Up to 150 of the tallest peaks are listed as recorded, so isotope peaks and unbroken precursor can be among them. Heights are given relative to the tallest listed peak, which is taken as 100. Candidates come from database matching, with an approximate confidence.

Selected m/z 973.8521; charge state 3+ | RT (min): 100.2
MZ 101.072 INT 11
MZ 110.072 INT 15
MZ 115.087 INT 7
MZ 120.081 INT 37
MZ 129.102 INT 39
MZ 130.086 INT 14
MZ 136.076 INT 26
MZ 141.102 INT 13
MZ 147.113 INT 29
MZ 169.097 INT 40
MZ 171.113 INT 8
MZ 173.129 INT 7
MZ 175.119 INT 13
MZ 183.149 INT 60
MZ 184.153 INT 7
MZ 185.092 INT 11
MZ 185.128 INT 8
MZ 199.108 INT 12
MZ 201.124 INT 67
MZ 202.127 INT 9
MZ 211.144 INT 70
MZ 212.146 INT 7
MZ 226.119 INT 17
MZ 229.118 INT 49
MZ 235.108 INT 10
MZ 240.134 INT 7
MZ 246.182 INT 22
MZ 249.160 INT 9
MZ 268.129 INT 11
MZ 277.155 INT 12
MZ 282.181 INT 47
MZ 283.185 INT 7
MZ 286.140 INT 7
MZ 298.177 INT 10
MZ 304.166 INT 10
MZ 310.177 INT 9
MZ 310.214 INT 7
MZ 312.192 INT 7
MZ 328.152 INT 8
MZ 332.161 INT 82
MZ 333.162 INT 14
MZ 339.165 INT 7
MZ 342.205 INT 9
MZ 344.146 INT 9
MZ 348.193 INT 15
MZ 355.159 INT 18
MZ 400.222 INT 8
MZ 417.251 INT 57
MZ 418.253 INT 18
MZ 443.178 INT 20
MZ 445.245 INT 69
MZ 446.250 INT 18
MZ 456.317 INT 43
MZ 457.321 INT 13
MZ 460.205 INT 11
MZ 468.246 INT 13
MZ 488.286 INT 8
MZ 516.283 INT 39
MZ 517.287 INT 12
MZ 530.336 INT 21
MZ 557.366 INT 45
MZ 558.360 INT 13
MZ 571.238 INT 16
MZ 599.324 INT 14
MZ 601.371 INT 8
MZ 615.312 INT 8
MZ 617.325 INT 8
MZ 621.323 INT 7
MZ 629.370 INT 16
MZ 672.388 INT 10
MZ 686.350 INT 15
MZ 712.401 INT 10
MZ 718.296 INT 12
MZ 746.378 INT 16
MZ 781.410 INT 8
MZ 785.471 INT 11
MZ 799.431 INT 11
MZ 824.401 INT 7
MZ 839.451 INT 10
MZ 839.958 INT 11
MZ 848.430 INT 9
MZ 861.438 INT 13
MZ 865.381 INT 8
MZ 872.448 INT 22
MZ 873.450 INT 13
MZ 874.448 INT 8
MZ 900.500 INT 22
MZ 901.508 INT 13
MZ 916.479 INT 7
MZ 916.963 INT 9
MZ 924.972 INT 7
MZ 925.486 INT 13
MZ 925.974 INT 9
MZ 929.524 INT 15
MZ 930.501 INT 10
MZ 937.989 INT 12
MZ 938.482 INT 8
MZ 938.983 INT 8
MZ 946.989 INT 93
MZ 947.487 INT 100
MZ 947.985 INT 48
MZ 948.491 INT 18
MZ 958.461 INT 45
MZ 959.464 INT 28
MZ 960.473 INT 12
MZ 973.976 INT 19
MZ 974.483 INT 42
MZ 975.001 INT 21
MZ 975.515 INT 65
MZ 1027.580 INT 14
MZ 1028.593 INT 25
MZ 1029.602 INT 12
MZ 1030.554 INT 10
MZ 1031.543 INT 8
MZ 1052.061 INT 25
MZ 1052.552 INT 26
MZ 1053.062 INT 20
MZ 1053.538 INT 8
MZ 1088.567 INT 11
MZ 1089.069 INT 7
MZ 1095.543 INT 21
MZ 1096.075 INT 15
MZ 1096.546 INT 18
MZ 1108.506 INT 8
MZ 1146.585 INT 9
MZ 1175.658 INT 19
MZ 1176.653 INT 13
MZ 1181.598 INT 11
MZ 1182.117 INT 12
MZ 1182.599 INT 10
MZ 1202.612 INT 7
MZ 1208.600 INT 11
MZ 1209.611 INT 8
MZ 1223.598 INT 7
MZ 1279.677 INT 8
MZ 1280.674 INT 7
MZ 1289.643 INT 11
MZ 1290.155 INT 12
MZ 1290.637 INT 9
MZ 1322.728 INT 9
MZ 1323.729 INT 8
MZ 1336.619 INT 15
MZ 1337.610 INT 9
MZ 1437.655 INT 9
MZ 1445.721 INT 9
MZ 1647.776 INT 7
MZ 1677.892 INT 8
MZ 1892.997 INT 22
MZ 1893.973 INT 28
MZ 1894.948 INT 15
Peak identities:
m/z 147.113: y1
m/z 246.182: y2
m/z 456.317: y4
m/z 557.366: y5
m/z 672.388: y6
m/z 785.471: y7
m/z 900.500: y8
m/z 1028.593: y9
m/z 1175.658: y10
m/z 1322.728: y11
m/z 1892.997: y16
m/z 946.989: y16 2+
m/z 1052.061: y18 2+
m/z 1181.598: y21 2+
m/z 211.144: b2
m/z 282.181: b3
m/z 445.245: b4
m/z 629.370: b6
m/z 1027.580: b10
m/z 1182.117: b21 2+
m/z 129.102: y1-H2O
m/z 130.086: y1-NH3
m/z 937.989: y16-H2O 2+
m/z 712.401: b7-H2O
m/z 799.431: b8-H2O
m/z 1223.598: b22-H2O 2+
m/z 183.149: a2
m/z 417.251: a4
m/z 601.371: a6
m/z 268.129: internal TSP-H2O
m/z 286.140: internal TSP
m/z 298.177: internal SPI
m/z 310.214: internal PLV
m/z 312.192: internal IPT
m/z 328.152: internal PTE
m/z 332.161: internal PAY
m/z 344.146: internal DID
m/z 348.193: internal AYL
m/z 443.178: internal PTED
m/z 516.283: internal PAYLA
m/z 571.238: internal PTEDQ
m/z 617.325: internal PAYLAT
m/z 101.072: immonium Q
m/z 120.081: immonium F
m/z 136.076: immonium Y
m/z 184.153: a2 13C
m/z 212.146: b2 13C
m/z 283.185: b3 13C
m/z 333.162: internal PAY 13C
m/z 418.253: a4 13C
m/z 446.250: b4 13C
m/z 457.321: y4 13C
m/z 517.287: internal PAYLA 13C
m/z 901.508: y8 13C
m/z 947.487: y16 2+ 13C
m/z 947.985: y16 2+ 13C2
m/z 948.491: y16 2+ 13C3
m/z 1029.602: y9 13C
m/z 1176.653: y10 13C
m/z 1323.729: y11 13C
Sequences that fit:
1. LPAYLATSPIPTEDQFFKDIDTPLVK	firm, 99%
Modifications: none | Chemical formula: C137H211N29O41 | Error: +0.9 ppm | Explained intensity: 53% | Protein match: Phosphatidate phosphatase LPIN2 (LPIN2, Q92539) | Protein positions: 99-124 | Observed mass: 2918.534 Da | Residues the ladder does not order: L1-P2, T7-S8, P9-I10, P11-Q15, P23-L24

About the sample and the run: Sample origin: Homo sapiens. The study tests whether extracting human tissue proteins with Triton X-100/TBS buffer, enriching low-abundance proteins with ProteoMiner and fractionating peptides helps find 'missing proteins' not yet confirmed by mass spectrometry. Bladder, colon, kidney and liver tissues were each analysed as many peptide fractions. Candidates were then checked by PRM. Sample details: material: kidney tissue; method: LC-MS/MS, Q Exactive HF. Proteins were subjected to digestion with trypsin. Spectra were acquired by HCD fragmentation.